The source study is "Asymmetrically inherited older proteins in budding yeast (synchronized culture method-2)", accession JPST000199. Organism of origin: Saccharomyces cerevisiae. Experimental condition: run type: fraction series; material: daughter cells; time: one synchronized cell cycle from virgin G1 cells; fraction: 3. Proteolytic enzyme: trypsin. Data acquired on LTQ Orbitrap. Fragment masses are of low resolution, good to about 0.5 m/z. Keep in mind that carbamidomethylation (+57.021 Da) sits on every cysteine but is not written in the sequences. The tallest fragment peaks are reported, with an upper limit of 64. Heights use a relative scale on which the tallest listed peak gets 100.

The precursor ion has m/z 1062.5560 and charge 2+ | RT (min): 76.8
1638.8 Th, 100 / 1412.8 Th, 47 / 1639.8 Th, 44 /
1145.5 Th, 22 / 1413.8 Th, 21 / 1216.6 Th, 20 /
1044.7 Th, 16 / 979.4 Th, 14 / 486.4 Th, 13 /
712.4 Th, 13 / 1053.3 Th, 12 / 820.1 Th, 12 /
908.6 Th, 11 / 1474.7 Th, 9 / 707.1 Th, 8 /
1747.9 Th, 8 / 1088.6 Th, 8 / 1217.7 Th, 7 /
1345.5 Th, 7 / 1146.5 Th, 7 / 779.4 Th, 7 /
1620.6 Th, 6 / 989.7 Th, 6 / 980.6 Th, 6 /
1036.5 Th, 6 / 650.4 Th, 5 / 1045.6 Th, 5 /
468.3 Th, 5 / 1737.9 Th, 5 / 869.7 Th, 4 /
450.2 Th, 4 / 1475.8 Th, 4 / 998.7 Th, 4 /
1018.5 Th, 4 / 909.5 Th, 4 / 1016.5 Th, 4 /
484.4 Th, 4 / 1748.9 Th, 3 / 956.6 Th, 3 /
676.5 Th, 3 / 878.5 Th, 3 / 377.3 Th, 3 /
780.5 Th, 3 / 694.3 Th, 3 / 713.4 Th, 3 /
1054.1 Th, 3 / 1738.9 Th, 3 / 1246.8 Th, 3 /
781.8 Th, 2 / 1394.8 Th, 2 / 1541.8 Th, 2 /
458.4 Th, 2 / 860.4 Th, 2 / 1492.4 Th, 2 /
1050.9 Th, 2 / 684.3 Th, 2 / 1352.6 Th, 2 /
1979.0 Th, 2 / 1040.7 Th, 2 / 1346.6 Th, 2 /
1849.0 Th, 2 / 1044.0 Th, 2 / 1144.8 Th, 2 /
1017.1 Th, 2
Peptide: KEEVPEPVAGPIVESSVTEK
Assignment confidence: high
Precursor mass error: -1.1 ppm | Share of listed intensity explained: 83% | Bonds covered: 12 of 19 | Order not shown by the fragments: P7-V8, P11-I12, S15-V17, T18-K20
Peak assignments: y3 +TEK at 377.3 | y6 +SSV at 650.4 | y7 +E at 779.4 | y8 +V at 878.5 | y10 +PI at 1088.6 | y11 +G at 1145.5 | y12 +A at 1216.6 | y14 +PV at 1412.8 | y14++ at 707.1 | y15 +E at 1541.8 | y16 +P at 1638.8 | y16++ at 820.1 | y17 +V at 1737.9 | y19++ +EE at 998.7 | b4 at 486.4 | b6 +PE at 712.4 | b8 +PV at 908.6 | b9 +A at 979.4 | b10 +G at 1036.5 | b12 +PI at 1246.8 | b14 +VE at 1474.7 | b17 +SSV at 1747.9 | y14-H2O at 1394.8 | y19-NH3 at 1979.0 | b4-H2O at 468.3 | b6-H2O at 694.3 | b10-H2O at 1018.5 | a6 at 684.3 | precursor-H2O++ at 1053.3 | b6 M+1 at 713.4 | y7 M+1 at 780.5 | b8 M+1 at 909.5 | b9 M+1 at 980.6 | y11 M+1 at 1146.5 | y12 M+1 at 1217.7 | y14 M+1 at 1413.8 | b14 M+1 at 1475.8 | y16 M+1 at 1639.8 | y17 M+1 at 1738.9 | b17 M+1 at 1748.9